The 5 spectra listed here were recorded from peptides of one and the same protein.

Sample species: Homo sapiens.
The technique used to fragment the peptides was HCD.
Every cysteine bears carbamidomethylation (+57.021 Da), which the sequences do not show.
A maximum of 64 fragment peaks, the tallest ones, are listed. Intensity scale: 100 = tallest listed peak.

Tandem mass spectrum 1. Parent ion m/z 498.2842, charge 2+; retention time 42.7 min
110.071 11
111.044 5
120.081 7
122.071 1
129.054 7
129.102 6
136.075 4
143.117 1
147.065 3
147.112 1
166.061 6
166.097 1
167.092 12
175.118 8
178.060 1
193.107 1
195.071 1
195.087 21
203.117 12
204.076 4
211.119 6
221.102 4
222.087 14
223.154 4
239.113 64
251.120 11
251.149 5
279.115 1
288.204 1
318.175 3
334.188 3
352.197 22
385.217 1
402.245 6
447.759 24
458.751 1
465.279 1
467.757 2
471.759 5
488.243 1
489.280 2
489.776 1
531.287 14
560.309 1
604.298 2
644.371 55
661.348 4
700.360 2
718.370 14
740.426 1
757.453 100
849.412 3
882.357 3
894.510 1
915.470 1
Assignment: THLLENLR (near certain, 99%)
Peak annotations: 110.07: imm H, 175.12: y1, 211.12: a2, 221.10: b2-H2O, 223.15: int HL-CO, 239.11: b2, 251.15: int HL, 288.20: y2, 334.19: b3-H2O, 352.20: b3, 385.22: y3-NH3, 402.25: y3, 447.76: y7++, 465.28: b4, 489.28: precursor-H2O++, 531.29: y4, 644.37: y5, 740.43: y6-NH3, 757.45: y6, 894.51: y7

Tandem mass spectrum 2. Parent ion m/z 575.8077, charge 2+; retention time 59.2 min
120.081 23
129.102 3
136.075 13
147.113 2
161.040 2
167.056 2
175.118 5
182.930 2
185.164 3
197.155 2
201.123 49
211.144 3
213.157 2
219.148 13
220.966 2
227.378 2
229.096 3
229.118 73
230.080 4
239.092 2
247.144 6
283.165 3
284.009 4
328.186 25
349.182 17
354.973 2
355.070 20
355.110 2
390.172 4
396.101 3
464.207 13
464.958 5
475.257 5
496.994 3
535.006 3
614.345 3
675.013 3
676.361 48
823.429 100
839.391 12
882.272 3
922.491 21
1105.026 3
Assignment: DLVFVIDSSR (near certain, 99%)
Peak annotations: 120.08: imm F, 175.12: y1, 185.16: int LV-CO, 201.12: a2, 213.16: int LV, 219.15: int VF-CO, 229.12: b2, 247.14: int VF, 328.19: b3, 349.18: y3, 464.21: y4, 475.26: b4, 676.36: y6, 823.43: y7, 922.49: y8

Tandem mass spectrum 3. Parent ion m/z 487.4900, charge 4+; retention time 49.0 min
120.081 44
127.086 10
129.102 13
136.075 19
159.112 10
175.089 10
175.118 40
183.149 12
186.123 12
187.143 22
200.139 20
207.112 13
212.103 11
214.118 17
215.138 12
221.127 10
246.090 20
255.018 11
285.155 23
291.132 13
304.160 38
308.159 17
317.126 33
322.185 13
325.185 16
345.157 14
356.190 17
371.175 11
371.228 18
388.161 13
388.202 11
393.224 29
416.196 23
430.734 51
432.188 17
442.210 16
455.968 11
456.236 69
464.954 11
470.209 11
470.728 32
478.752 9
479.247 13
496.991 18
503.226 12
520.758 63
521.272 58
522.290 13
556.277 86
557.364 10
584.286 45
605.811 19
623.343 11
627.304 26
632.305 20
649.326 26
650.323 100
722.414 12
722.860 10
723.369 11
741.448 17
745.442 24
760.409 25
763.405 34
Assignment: AM(+15.99)NVAFSVAEGARPPEER (near certain, 99%)
Peak annotations: 120.08: imm F, 175.12: y1, 285.16: int NVA, 304.16: y2, 432.19: b4, 456.24: y8++, 503.23: b5, 520.76: y9++, 556.28: y10++, 605.81: y11++, 627.30: y5, 649.33: y12++, 722.86: y13++

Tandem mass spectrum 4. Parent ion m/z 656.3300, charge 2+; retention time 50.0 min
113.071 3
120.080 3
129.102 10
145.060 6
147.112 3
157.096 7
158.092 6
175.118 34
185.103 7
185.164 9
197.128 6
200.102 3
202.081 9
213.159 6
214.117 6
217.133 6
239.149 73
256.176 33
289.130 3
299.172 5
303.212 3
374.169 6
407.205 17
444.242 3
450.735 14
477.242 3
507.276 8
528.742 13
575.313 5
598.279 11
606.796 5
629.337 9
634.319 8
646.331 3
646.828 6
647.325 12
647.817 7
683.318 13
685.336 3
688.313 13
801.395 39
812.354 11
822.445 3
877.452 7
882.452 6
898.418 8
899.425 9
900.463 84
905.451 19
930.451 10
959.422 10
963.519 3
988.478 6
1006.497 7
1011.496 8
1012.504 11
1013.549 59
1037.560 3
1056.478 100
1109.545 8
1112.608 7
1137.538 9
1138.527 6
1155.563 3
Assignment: VRPFEFETMR (near certain, 99%)
Peak annotations: 120.08: imm F, 158.09: y1-NH3, 175.12: y1, 239.15: b2-NH3, 256.18: b2, 289.13: y2-NH3, 374.17: int PFE, 407.21: y3, 528.74: y8++, 598.28: y9-NH3++, 606.80: y9++, 629.34: b5, 647.33: precursor-H2O++, 647.82: precursor-NH3++, 683.32: y5, 812.35: y6, 877.45: a7, 905.45: b7, 959.42: y7, 988.48: b8-H2O, 1006.50: b8, 1056.48: y8, 1109.55: a9, 1137.54: b9

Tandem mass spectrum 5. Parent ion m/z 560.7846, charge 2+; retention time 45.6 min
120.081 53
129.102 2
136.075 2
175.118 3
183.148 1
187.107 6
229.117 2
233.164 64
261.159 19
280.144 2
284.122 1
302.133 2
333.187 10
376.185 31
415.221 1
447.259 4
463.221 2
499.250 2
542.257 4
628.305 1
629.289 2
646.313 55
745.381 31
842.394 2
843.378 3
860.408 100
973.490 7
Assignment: FLDVSPEGTR (near certain, 99%)
Peak annotations: 120.08: imm F, 175.12: y1, 187.11: int VS, 229.12: int LD, 233.16: a2, 261.16: b2, 280.14: y5++, 284.12: int PEG, 302.13: int DVS, 333.19: y3, 376.19: b3, 542.26: y5-NH3, 628.31: y6-H2O, 629.29: y6-NH3, 646.31: y6, 745.38: y7, 842.39: y8-H2O, 843.38: y8-NH3, 860.41: y8, 973.49: y9

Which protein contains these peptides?
Matrilin-4 (MATN4, O95460).

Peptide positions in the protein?
DLVFVIDSSR (34-43), VRPFEFETMR (45-54), AMNVAFSVAEGARPPEER (120-137), FLDVSPEGTR (415-424), THLLENLR (555-562).

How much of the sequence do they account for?
56/622 residues (9%).